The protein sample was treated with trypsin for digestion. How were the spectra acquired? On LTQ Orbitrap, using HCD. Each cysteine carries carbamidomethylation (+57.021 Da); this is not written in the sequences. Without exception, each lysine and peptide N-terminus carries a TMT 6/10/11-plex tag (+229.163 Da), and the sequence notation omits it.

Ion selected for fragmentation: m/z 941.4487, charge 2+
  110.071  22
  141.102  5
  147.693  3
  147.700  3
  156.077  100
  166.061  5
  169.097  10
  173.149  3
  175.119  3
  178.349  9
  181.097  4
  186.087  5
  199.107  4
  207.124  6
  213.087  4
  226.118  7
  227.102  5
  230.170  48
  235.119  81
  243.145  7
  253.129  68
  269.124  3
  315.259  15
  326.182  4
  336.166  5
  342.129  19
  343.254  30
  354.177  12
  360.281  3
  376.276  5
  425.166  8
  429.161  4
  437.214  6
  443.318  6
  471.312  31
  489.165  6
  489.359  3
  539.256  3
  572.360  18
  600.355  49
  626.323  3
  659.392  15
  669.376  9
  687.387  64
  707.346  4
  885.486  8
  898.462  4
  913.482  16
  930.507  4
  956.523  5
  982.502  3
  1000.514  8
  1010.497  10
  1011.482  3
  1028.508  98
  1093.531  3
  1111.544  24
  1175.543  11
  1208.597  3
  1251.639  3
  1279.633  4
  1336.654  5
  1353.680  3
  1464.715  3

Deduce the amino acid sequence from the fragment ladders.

The precursor has m/z 941.4487 and charge 2+, which gives a neutral mass of 1880.883 Da.

y series (read from the C-terminus; start 19.018, water plus a proton):
y1 156.077: +137.059 = H
y2 253.129: +97.052 = P
y3 354.177: +101.048 = T
y5 539.256: +185.079 = a gap consistent with A + N, or G + Q
y7 707.346: +168.090 = a gap consistent with A + P
Subtracting the last y ion from MH+: 1174.54 = unidentified residues

b series, read from the N-terminus, beginning at a proton (1.007):
b1 343.254: +342.247 = L/I with the terminal +229.16
b2 471.312: +128.058 = Q
b3 600.355: +129.043 = E
b4 687.387: +87.032 = S
b6 913.482: +226.095 = a gap consistent with E + P
b7 1028.508: +115.026 = D
b8 1175.543: +147.035 = M(+15.99)

The steps fix LQES{226.095}DM(+15.99){168.090}{185.079}TPH, where a mass stands for residues that they leave open. L is written for L/I.

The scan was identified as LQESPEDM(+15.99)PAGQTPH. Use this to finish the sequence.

226.095 = PE (calculated 226.095)
168.090 = PA (calculated 168.090)
185.079 = GQ (calculated 185.080)
Total: 1880.878 Da calculated, 1880.883 Da from the precursor.

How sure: 99%
Ions assigned: y1 = 156.08, y2 = 253.13, y3 = 354.18, y5 = 539.26, y7 = 707.35, b1 = 343.25, b2 = 471.31, b3 = 600.36, b4 = 687.39, b6 = 913.48, b7 = 1028.51, b8 = 1175.54, y2-H2O = 235.12, y3-H2O = 336.17, b4-H2O = 669.38, b7-H2O = 1010.50, b7-NH3 = 1011.48, b8-CH4SO = 1111.54, b9-CH4SO = 1208.60, b10-CH4SO = 1279.63, b11-CH4SO = 1336.65, b12-CH4SO = 1464.72, a1 = 315.26, a2 = 443.32, a3 = 572.36, a4 = 659.39, a6 = 885.49, a7 = 1000.51, int PA-CO = 141.10, int PA = 169.10, int TP-H2O = 181.10, int GQ = 186.09, int TP = 199.11, int PAG = 226.12, int PE = 227.10, int PED = 342.13, int SPED = 429.16, int PEDM(+15.99) = 489.17, imm H = 110.07, intact tag = 230.17